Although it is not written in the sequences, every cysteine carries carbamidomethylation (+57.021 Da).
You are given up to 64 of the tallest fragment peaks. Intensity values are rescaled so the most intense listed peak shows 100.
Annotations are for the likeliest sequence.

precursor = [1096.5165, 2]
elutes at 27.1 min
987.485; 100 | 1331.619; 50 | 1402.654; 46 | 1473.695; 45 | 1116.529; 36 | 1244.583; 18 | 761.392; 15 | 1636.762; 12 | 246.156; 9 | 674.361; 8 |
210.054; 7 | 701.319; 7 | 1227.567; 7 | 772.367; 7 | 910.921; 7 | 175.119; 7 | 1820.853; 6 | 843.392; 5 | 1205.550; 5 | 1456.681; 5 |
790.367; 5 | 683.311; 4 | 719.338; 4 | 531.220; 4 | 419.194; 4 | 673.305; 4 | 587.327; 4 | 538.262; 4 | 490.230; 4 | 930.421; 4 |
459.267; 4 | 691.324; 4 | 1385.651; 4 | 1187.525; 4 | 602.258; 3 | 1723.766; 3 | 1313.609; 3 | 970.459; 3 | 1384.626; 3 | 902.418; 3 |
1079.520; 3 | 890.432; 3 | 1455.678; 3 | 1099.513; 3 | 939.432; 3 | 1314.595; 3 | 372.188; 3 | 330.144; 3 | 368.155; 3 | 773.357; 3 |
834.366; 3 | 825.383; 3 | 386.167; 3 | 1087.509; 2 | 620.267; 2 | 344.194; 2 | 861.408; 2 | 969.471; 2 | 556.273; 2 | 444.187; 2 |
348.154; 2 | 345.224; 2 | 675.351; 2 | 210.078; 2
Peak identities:
175.12: y1+
246.16: y2+
330.14: int. SQN
344.19: a5+
345.22: y3+
348.15: int. PSY
372.19: b5+
419.19: int. PSYA
459.27: y4+
490.23: int. PSYAA
538.26: b7-H2O+
556.27: b7+
587.33: y5+
674.36: y6+
701.32: b8-H2O+
719.34: b8+
761.39: y7+
772.37: b9-H2O+
790.37: b9+
843.39: b10-H2O+
861.41: b10+
890.43: y8+
902.42: y17-NH3++
910.92: y17++
930.42: b11-H2O+
939.43: y18++
969.47: y9-H2O+
970.46: y9-NH3+
987.49: y9+
1087.51: p-H2O++
1099.51: y10-NH3+
1116.53: y10+
1187.53: b13-H2O+
1205.55: b13+
1227.57: y11-NH3+
1244.58: y11+
1313.61: y12-H2O+
1314.60: y12-NH3+
1331.62: y12+
1384.63: y13-H2O+
1402.65: y13+
1455.68: y14-H2O+
1456.68: y14-NH3+
1473.70: y14+
1636.76: y15+
1723.77: y16+
1820.85: y17+
Top hit: GLSGGPSYAASQEPESSQNVAR (very high)
Chemical formula: C90H142N28O36; Precursor mass error: +2.0 ppm; Bonds covered: 18 of 21; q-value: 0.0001; Precursor neutral mass: 2191.018 Da; Stretches of unproven order: G1-G4

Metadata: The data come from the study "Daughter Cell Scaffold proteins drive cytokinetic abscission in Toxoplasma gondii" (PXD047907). The sample was obtained from Toxoplasma gondii GT1. Recorded for this sample: material: tachyzoites. Cleavage enzyme: trypsin. Which instrument? Q Exactive.